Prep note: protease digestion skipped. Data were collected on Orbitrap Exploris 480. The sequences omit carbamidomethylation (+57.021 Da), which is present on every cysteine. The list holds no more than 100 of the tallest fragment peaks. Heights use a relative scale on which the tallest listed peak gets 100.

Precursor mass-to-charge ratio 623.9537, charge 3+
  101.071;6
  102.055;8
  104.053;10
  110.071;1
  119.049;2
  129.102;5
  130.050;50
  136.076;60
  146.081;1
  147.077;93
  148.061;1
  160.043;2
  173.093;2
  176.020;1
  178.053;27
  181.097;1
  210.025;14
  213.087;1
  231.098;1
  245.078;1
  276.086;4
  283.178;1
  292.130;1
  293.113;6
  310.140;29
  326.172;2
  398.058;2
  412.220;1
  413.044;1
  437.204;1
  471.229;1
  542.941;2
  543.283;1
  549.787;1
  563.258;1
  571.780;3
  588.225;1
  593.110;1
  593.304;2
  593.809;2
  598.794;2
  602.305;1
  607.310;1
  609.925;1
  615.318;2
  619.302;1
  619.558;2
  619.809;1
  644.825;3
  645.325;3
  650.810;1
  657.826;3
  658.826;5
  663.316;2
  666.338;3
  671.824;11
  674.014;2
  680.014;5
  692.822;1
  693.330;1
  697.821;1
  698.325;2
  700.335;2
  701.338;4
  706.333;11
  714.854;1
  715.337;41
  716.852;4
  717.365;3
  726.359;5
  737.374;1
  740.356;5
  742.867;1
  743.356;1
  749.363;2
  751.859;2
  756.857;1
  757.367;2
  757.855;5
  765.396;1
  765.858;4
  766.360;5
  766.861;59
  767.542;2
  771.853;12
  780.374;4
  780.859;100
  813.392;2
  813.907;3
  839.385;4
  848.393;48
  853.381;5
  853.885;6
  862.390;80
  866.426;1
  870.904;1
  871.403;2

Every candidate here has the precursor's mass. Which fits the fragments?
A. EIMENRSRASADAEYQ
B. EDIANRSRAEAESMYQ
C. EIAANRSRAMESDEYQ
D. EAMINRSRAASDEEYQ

Answer: B

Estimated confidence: confident
Identified fragments: Imm-Q = 101.071 | a1+ = 102.055 | Imm-M = 104.053 | y1-NH3+ = 130.050 | Imm-Y = 136.076 | y1+ = 147.077 | b2+ = 245.078 | y2-H2O+ = 292.130 | y2-NH3+ = 293.113 | y2+ = 310.140 | b10++ = 571.780 | b11-NH3++ = 598.794 | b12-NH3++ = 663.316 | b12++ = 671.824 | b13-H2O++ = 706.333 | b13++ = 715.337 | y13++ = 756.857 | b14-H2O++ = 771.853 | b14++ = 780.859 | y14++ = 813.392 | b15-H2O++ = 853.381 | b15-NH3++ = 853.885 | b15++ = 862.390 | y15++ = 870.904 | y15++ 13C = 871.403